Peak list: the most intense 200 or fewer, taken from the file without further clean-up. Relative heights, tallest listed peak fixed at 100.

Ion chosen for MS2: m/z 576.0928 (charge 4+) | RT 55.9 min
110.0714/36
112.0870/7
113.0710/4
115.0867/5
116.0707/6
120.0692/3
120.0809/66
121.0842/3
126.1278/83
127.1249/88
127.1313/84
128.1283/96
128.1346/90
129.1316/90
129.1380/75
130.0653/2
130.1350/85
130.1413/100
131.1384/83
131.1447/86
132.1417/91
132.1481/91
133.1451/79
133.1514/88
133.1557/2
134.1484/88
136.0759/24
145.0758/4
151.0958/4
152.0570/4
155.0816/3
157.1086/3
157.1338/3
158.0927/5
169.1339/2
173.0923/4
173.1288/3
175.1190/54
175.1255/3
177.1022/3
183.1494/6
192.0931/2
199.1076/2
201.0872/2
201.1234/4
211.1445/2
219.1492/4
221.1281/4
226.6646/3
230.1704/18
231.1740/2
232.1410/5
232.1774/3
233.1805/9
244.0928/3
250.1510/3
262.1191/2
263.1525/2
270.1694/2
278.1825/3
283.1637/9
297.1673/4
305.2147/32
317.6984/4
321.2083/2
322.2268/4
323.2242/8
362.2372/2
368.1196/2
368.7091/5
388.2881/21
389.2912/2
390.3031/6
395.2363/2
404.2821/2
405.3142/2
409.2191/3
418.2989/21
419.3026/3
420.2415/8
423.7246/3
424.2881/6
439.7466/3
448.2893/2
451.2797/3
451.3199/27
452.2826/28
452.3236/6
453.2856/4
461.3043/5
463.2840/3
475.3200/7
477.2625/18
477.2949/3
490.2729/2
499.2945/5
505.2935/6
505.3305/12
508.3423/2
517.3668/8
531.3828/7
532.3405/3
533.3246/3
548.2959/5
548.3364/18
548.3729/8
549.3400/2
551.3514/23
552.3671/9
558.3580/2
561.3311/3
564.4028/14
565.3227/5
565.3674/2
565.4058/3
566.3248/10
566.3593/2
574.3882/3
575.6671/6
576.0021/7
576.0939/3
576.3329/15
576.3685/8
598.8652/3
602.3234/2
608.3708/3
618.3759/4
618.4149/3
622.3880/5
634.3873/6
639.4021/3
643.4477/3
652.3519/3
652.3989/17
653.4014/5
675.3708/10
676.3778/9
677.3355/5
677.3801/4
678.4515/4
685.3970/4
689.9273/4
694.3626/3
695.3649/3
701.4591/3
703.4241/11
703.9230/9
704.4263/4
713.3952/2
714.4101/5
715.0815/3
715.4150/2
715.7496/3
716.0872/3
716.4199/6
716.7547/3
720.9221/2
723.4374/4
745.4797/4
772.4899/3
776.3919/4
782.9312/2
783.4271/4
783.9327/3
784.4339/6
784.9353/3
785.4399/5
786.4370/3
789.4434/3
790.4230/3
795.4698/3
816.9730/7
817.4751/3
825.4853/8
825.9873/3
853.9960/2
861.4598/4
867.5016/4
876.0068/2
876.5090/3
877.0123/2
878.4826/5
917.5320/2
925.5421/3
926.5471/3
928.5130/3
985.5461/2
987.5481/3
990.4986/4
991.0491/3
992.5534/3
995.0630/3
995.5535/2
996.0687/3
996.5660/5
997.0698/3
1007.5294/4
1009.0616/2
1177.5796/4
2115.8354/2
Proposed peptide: (+304.21)-FVTPLK(+304.21)EALEAYRR
Estimated probability: 99%
Modifications: a TMTpro tag on the N-terminus and a TMTpro tag on K6
Calculated mass: 2300.3502 Da
Error: -3.5 ppm
Matched intensity: 71%
Cleavages seen: 8 of 13
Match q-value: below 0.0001
Protein match: DNA polymerase epsilon subunit 3 (POLE3, Q9NRF9)
Residues: 81-94
Organism: Homo sapiens
Order not fixed by the main ion series: P4-K6, A8-L9, A11-R13
Ions assigned:
112.09 → R-NH3 immonium
120.08 → F immonium
121.08 → F immonium 13C
126.13 → reporter ion
127.12 → reporter ion
127.13 → reporter ion
128.13 → reporter ion
128.13 → reporter ion
129.13 → reporter ion
129.14 → reporter ion
130.14 → reporter ion
130.14 → reporter ion
131.14 → reporter ion
131.14 → reporter ion
132.14 → reporter ion
132.15 → reporter ion
133.15 → reporter ion
133.15 → reporter ion
133.16 → reporter ion
134.15 → reporter ion
136.08 → Y immonium
157.11 → y1-H2O
158.09 → y1-NH3
175.12 → y1
283.16 → y4++
305.21 → whole tag
424.29 → a1
439.75 → y7++
452.28 → b1
453.29 → b1 13C
548.30 → y4-NH3
551.35 → b2
565.32 → y4
576.09 → parent++++
634.39 → b3-H2O
643.45 → internal PLK(+304.21)
652.40 → b3
653.40 → b3 13C
677.34 → y5-NH3
694.36 → y5
695.36 → y5 13C
772.49 → internal PLK(+304.21)E
789.44 → y6-H2O
790.42 → y6-NH3
816.97 → y11-NH3++
817.48 → y11-NH3++ 13C
825.49 → y11++
825.99 → y11++ 13C
861.46 → y7-NH3
867.50 → y12-NH3++
876.01 → y12++
876.51 → y12++ 13C
877.01 → y12++ 13C2
878.48 → y7
925.54 → y13++
990.50 → y8-NH3
1007.53 → y8

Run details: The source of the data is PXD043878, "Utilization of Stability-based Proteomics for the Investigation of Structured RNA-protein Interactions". Source species: Homo sapiens. Recorded for this sample: strain: LNCaP; material: nuclear lysate. Enzyme used for proteolysis: trypsin. Note that the data were acquired on Orbitrap Exploris 480 with HCD fragmentation.